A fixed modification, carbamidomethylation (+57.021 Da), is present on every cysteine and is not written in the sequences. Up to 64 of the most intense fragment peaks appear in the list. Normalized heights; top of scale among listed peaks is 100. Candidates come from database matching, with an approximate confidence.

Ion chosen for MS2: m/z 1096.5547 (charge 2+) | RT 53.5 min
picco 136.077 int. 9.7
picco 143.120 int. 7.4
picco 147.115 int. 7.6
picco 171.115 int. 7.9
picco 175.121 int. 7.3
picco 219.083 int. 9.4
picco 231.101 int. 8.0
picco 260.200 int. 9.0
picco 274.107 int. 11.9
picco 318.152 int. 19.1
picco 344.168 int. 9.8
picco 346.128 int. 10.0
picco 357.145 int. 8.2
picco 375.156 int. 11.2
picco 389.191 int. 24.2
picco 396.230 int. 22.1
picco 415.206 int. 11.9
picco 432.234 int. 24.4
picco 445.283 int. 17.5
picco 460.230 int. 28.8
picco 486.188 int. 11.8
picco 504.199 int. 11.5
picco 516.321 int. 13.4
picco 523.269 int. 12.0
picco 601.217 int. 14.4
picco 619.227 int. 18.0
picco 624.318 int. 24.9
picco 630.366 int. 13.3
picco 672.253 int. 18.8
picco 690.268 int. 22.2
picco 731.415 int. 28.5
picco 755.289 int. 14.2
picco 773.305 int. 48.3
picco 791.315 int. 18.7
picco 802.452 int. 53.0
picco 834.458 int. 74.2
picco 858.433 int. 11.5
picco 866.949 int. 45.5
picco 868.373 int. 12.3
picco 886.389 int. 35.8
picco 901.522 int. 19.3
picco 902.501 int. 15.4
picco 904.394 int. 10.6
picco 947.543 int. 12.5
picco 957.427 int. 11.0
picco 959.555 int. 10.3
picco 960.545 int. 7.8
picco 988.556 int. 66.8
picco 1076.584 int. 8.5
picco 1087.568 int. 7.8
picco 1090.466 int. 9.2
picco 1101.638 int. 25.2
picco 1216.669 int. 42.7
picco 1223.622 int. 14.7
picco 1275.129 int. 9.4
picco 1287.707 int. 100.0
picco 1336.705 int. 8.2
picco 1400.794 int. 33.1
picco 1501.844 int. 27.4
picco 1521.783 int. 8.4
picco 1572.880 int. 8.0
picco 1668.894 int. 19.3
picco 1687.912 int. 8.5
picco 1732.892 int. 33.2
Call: SGETEDATIADISVATNAGQIK with an M+1 precursor [90%]
Theoretical neutral mass: 2190.0652 Da
Bond coverage: 18 of 21
Labelled peaks: [(147.115, "y1"), (260.200, "y2"), (445.283, "y4"), (516.321, "y5"), (630.366, "y6"), (731.415, "y7"), (802.452, "y8"), (901.522, "y9"), (988.556, "y10"), (1101.638, "y11"), (1216.669, "y12"), (1287.707, "y13"), (1400.794, "y14"), (1501.844, "y15"), (1572.880, "y16"), (1687.912, "y17"), (274.107, "b3"), (375.156, "b4"), (504.199, "b5"), (619.227, "b6"), (690.268, "b7"), (791.315, "b8"), (904.394, "b9"), (1090.466, "b11"), (357.145, "b4-H2O"), (486.188, "b5-H2O"), (601.217, "b6-H2O"), (672.253, "b7-H2O"), (773.305, "b8-H2O"), (886.389, "b9-H2O"), (957.427, "b10-H2O"), (231.101, "internal-ET"), (346.128, "internal-TED")]
Likely interfering peptide: GLM(ox)AAPNGQIM(ox)ELPITSNFR, 2+, precursor 1096.55. Ions: b2 171.115, y1 175.121, b3 318.152, b4 389.191, b5 460.230, y4 523.269, y5 624.318, y7 834.458, y8 947.543, y9 1076.584, y10 1223.622, y11 1336.705, y13 1521.783, y15 1732.892

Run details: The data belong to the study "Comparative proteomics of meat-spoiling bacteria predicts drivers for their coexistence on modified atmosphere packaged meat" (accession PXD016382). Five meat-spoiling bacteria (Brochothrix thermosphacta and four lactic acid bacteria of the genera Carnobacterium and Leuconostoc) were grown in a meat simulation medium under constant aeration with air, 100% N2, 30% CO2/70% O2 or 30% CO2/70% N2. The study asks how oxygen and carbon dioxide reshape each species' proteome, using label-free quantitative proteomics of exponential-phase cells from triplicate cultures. Experimental condition: material: bacterial cells; medium: meat simulation medium; time: exponential growth phase. Digestion was done with trypsin. Instrument and fragmentation method: Q Exactive HF-X, HCD.